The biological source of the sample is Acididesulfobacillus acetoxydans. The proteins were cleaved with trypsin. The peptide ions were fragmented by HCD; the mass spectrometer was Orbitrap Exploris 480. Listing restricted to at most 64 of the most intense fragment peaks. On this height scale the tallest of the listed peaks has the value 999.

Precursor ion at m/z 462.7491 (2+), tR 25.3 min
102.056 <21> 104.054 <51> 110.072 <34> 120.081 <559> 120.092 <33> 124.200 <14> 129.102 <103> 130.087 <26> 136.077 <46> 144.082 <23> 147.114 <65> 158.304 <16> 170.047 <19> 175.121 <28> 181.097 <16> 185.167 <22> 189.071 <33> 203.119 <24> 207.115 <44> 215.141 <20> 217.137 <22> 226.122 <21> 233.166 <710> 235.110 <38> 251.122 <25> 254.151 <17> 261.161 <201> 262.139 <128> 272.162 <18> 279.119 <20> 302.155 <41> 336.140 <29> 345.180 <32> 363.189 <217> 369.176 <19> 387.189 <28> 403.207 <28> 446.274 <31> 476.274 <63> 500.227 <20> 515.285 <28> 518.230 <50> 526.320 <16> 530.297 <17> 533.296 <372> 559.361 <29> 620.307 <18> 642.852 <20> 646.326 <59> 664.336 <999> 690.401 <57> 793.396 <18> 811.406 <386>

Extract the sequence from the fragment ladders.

In neutral form, the 2+ precursor at m/z 462.7491 has a mass of 923.484 Da.

Take water plus a proton (19.018) as the start and read the y series from the C-terminus:
y1 147.114: +128.096 = K
y2 262.139: +115.025 = D
y3 363.189: +101.050 = T
y4 476.274: +113.085 = L/I
y5 533.296: +57.022 = G
y6 664.336: +131.040 = M
y7 811.406: +147.070 = F
Intact peptide (MH+) less the final y ion: 113.08 = L/I

LFMGLTDK, calculated mass 923.479 Da, is the peptide that was matched. These steps cannot tell L from I.

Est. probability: 0.99
Peak identities: 664.336 y6, 233.166 a2, 120.081 imm F, 811.406 y7, 533.296 y5, 363.189 y3, 261.161 b2, 262.139 y2, 129.102 y1-H2O, 147.114 y1, 476.274 y4, 646.326 y6-H2O, 104.054 imm M, 302.155 internal-MGL, 189.071 internal-MG, 345.180 y3-H2O, 336.140 internal-FMG, 387.189 internal-GLTD, 515.285 y5-H2O, 130.087 y1-NH3, 251.122 internal-FM-CO, 279.119 internal-FM, 215.141 internal-LT, 272.162 internal-GLT, 793.396 y7-H2O, 254.151 internal-GLT-H2O